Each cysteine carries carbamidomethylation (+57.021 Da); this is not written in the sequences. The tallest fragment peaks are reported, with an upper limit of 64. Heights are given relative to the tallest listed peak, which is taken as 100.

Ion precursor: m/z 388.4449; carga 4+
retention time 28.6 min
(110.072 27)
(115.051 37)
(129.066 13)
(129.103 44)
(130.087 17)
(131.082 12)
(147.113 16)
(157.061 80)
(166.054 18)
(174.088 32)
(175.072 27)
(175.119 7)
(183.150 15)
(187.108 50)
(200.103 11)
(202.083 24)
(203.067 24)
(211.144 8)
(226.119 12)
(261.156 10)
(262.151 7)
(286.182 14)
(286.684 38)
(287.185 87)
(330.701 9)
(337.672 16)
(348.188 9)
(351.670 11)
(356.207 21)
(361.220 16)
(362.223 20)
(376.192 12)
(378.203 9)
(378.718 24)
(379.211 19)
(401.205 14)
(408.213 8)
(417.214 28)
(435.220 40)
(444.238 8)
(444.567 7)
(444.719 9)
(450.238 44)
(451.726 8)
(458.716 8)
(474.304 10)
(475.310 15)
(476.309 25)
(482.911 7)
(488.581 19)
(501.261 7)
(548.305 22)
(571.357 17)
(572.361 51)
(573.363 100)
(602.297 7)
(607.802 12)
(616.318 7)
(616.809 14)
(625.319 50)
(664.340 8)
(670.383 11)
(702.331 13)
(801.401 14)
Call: SDVGTRYSHLSSNK, 0.99
Theoretical neutral mass: 1549.7485 Da; Precursor error: +1.3 ppm; Share of listed intensity explained: 30%; Bond coverage: 8 of 13
What each peak is: {"immonium H": 110.072, "y1-H2O": 129.103, "y1-NH3": 130.087, "y2++": 131.082, "y1": 147.113, "a2": 175.072, "b2": 203.067, "y2": 261.156, "y3": 348.188, "y11+++": 417.214, "y4": 435.220, "y12+++": 450.238, "y13+++": 488.581, "y5": 548.305, "b11++": 602.297, "y11-H2O++": 616.318, "y11-NH3++": 616.809, "y11++": 625.319}

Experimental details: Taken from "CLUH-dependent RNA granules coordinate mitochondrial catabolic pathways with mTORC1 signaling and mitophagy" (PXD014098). Sample from Mus musculus. Experimental condition: material: primary hepatocytes; genotype: liver-specific Cluh knockout. The protease here was trypsin. For these measurements the instrument was Q Exactive and fragmentation was done by HCD.